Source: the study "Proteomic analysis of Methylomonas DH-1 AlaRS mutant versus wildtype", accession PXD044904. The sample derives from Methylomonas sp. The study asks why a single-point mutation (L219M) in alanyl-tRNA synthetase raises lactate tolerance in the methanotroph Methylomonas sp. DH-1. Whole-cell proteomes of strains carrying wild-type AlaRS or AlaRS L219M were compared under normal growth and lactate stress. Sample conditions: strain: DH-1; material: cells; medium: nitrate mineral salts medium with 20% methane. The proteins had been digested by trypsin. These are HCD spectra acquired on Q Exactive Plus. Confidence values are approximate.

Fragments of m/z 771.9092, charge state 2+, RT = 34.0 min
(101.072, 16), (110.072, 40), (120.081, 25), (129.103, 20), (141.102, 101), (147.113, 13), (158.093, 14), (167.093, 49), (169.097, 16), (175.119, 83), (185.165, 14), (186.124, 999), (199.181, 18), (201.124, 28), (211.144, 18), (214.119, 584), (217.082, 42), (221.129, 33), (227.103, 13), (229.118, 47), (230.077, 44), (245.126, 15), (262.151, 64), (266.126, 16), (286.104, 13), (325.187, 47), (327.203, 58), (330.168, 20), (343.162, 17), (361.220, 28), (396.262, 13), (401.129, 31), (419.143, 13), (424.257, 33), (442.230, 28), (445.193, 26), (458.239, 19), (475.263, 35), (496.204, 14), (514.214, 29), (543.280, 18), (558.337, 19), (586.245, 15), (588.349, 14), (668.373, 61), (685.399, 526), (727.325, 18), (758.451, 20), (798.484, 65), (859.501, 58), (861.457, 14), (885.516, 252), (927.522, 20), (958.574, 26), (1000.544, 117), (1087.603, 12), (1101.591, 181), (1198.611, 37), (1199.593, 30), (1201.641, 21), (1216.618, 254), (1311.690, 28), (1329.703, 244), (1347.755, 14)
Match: (cam)-GVIDTDSLPLNVSR (prob. 0.70)
Neutral mass: 1541.804 Da
Labelled peaks:
y1	175.119
y2	262.151
y3	361.220
y4	475.263
y5	588.349
y6	685.399
y7	798.484
y8	885.516
y9	1000.544
y10	1101.591
y11	1216.618
y12	1329.703
b2	214.119
b3	327.203
b4	442.230
b5	543.280
y1-NH3	158.093
y2-NH3	245.126
y4-NH3	458.239
y6-NH3	668.373
y11-H2O	1198.611
y11-NH3	1199.593
y12-H2O	1311.690
b7-H2O	727.325
a2	186.124
int. SL	201.124
int. LP	211.144
int. DT	217.082
int. ID	229.118
int. PLN	325.187
int. IDT	330.168
int. DTDS	419.143
int. PLNV	424.257
int. IDTD	445.193